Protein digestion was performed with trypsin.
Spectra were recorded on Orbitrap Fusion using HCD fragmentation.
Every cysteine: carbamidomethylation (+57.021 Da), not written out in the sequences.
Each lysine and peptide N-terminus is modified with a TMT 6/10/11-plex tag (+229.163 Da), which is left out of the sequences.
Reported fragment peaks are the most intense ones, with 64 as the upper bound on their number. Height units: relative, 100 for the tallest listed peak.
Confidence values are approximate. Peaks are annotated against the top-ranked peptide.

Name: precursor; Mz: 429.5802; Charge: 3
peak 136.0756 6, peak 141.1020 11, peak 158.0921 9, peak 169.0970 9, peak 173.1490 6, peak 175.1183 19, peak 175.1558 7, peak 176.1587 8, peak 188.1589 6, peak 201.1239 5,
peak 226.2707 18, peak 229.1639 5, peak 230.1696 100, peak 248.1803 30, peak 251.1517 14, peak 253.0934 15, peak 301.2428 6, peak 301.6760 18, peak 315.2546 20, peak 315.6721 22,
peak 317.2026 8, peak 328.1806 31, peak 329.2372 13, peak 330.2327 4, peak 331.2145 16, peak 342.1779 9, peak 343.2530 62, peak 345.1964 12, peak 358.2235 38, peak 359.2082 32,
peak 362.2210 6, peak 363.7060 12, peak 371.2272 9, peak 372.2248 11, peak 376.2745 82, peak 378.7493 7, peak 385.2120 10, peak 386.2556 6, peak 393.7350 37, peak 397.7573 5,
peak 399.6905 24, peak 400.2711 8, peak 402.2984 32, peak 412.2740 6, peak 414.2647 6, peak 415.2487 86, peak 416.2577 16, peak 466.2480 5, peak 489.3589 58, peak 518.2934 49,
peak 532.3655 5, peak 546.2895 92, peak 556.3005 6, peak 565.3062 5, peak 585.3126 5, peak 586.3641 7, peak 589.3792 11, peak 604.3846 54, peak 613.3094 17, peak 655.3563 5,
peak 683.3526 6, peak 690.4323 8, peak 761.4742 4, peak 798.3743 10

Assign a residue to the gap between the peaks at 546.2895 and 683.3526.
Between the peaks lies a gap of 137.0631, matching histidine (H), for which the residue mass is 137.0589.

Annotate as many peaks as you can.
y1: 376.2745
y2: 489.3589
y3: 604.3846
y4++: 371.2272
b1: 358.2235
b2: 415.2487
b3: 546.2895
b4: 683.3526
b4++: 342.1779
b5: 798.3743
b5++: 399.6905
y4-H2O++: 362.2210
a1: 330.2327
a3: 518.2934
a4: 655.3563
internal HD: 253.0934
cleaved tag: 230.1696

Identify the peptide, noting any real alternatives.
QGMHDLK [firm]

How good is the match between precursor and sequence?
-2.4 ppm, based on a calculated m/z of 429.5812.